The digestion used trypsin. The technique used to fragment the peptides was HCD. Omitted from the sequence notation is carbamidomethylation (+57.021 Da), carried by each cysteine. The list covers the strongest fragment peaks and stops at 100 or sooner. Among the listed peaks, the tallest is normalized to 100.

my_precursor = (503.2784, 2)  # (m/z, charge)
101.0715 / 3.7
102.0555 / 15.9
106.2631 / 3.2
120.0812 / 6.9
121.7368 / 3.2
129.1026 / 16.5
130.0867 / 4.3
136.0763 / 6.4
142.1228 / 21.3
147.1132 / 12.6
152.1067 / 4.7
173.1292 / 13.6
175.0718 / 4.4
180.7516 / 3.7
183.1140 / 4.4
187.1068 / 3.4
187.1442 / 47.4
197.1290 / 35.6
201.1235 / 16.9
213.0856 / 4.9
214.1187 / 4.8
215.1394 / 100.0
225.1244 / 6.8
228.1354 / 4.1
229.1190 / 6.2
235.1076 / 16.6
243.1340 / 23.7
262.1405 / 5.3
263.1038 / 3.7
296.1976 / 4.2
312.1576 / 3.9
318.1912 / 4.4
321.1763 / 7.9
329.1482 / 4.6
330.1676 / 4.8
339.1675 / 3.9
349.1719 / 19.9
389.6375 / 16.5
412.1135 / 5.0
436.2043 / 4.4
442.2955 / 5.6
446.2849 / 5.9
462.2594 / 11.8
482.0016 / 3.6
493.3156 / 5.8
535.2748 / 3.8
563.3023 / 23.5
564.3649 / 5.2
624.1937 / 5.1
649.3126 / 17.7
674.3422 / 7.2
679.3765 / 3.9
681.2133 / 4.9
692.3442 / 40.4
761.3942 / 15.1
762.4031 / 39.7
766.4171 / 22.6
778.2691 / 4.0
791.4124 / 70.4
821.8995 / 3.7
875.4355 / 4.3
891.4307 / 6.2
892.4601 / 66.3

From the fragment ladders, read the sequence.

Precursor neutral mass is 1004.542 Da (m/z 503.2784, charge state 2+).

y ladder, starting at 19.018 for water plus a proton, read from the C-terminus:
y1 147.1132: +128.0954 = K
y2 262.1405: +115.0273 = D
y3 349.1719: +87.0314 = S
y4 462.2594: +113.0875 = L/I
y5 563.3023: +101.0429 = T
y6 692.3442: +129.0419 = E
y7 791.4124: +99.0682 = V
y8 892.4601: +101.0477 = T
Final y -> MH+: 113.09 = L/I

Matched to ITVETLSDK, 1004.539 Da calc. Caveat: nothing in these steps tells L from I.

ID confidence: 99%
Fragment assignments: {"y1 +K": 147.1132, "y2 +D": 262.1405, "y3 +S": 349.1719, "y4 +L": 462.2594, "y5 +T": 563.3023, "y6 +E": 692.3442, "y7 +V": 791.4124, "y8 +T": 892.4601, "b2 +IT": 215.1394, "y1-18": 129.1026, "y1-17": 130.0867, "y6-18": 674.3422, "y8-17": 875.4355, "b2-18": 197.1290, "b3-18": 296.1976, "a2": 187.1442, "int. TV-28": 173.1292, "int. TV-18": 183.1140, "int. TV": 201.1235, "int. VE": 229.1190, "int. TVE-18": 312.1576, "int. TVE": 330.1676, "immonium E": 102.0555}